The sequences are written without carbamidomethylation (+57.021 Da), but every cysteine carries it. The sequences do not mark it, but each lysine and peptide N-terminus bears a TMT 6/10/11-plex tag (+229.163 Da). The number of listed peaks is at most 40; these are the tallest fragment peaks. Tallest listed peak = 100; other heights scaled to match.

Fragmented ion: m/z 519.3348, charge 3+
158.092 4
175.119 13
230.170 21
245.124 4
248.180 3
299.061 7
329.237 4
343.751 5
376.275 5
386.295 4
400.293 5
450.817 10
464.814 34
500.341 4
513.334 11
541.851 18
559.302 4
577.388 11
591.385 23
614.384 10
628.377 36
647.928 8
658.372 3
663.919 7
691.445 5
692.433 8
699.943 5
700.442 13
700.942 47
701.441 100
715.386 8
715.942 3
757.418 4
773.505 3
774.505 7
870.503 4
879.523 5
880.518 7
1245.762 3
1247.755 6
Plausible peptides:
1) VKLEPGVLSR | 99%
Theoretical neutral mass: 1554.9863 Da; Backbone bonds with an ion: 8 of 9; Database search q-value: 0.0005; Protein's organism: Chaetomium thermophilum; Residues whose order the peaks leave open: P5-G6
Fragment assignments:
* 175.119 = y1
* 628.377 = y6
* 757.418 = y7
* 870.503 = y8
* 614.384 = y9 2+
* 329.237 = b1
* 343.751 = b2 2+
* 400.293 = b3 2+
* 464.814 = b4 2+
* 541.851 = b6 2+
* 591.385 = b7 2+
* 647.928 = b8 2+
* 691.445 = b9 2+
* 158.092 = y1-NH3
* 245.124 = y2-NH3
* 230.170 = whole tag

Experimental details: Organism of origin: Thermochaetoides thermophila. Sample conditions: strain: CGMCC 3.17990; material: mycelium; medium: CCM medium; time: 3 days growth; temperature: 30, 50 and 55 °C mixed in one TMT set; fraction: 5. Proteolysis: trypsin. MS/MS on Q Exactive Plus, fragmentation by HCD.